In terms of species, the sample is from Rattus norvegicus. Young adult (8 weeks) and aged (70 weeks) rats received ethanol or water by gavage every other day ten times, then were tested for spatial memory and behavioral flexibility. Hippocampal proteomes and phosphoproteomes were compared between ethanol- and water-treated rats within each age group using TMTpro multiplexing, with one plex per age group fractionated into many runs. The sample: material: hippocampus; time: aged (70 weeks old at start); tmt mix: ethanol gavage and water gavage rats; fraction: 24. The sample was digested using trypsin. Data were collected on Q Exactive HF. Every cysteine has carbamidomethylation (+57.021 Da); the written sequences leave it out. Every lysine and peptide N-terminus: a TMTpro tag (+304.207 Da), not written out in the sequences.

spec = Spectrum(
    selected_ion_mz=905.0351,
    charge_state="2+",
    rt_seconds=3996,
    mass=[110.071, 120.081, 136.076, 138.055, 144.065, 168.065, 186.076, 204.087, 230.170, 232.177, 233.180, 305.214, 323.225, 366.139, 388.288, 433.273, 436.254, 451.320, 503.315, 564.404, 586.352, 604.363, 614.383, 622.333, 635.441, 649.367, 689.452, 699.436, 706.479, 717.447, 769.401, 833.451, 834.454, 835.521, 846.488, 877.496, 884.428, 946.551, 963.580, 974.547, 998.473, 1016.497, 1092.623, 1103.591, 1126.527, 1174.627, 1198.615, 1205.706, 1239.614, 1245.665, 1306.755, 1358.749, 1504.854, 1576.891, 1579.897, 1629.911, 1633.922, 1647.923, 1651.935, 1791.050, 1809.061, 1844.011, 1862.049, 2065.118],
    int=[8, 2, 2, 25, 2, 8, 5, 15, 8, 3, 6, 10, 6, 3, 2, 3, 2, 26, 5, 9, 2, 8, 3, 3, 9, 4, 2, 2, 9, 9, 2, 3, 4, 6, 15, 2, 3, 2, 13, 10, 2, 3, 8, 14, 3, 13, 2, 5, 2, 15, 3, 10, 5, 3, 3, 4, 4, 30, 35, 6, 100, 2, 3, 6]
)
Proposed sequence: PTTLEGAEAAIK (99%)
Molecular formula: C68[13C]14H139N15[15N]4O25 | Theoretical neutral mass: 1808.0541 Da | Matched intensity: 57% | Bond coverage: 9 of 11 | Organism: Rattus norvegicus | Peptide ends: one end was not made by the enzyme | Order not shown by the fragments: P1-T2, G6-A7
Peak annotations:
- 305.21: whole tag
- 451.32: y1
- 503.32: b2
- 564.40: y2
- 586.35: b3-H2O
- 604.36: b3
- 635.44: y3
- 689.45: y4-NH3
- 699.44: b4-H2O
- 706.48: y4
- 717.45: b4
- 835.52: y5
- 846.49: b5
- 946.55: y7-NH3
- 963.58: y7
- 974.55: b7
- 1092.62: y8
- 1103.59: b8
- 1174.63: b9
- 1205.71: y9
- 1245.67: b10
- 1306.76: y10
- 1358.75: b11
- 1809.06: precursor